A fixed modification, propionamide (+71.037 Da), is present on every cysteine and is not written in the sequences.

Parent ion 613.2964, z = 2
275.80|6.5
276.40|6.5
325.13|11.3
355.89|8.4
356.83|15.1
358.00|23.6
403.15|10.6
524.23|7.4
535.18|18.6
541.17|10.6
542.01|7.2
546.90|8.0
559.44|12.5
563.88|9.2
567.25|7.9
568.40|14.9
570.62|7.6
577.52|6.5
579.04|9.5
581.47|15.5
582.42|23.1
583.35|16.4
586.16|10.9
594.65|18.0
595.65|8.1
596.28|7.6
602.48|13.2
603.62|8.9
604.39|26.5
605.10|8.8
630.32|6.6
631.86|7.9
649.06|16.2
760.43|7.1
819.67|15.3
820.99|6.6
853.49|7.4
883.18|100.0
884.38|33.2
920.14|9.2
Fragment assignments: y(2) +EK 276.40 | y(5) +PM(+15.99)E 649.06 | y(7) +PH 883.18 | y(10)++ +GSV 563.88 | b(6) 577.52 | b(6)-H2O 559.44 | b(4)-H2O or y(5)++ 325.13 | y(4)-NH3 or y(9)++ 535.18 | precursor-H2O++ 604.39 | precursor-NH3++ 605.10 | y(7) isotope 884.38
Top hit: VGSVPHPM(+15.99)EEK [0.98]
Mods: oxidation on M8
Formula: C52H84N14O18S
Theoretical neutral mass: 1224.5809 Da
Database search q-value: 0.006
Observed mass: 1224.578 Da
Order not fixed by the main ion series: G2-V4, P5-H6, P7-E9, E10-K11

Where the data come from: Biological source: Desulfovibrio falkowii. Digestion protease: trypsin. Instrument = LTQ Orbitrap; fragmentation = CID. Fragment m/z values are accurate only to about 0.5.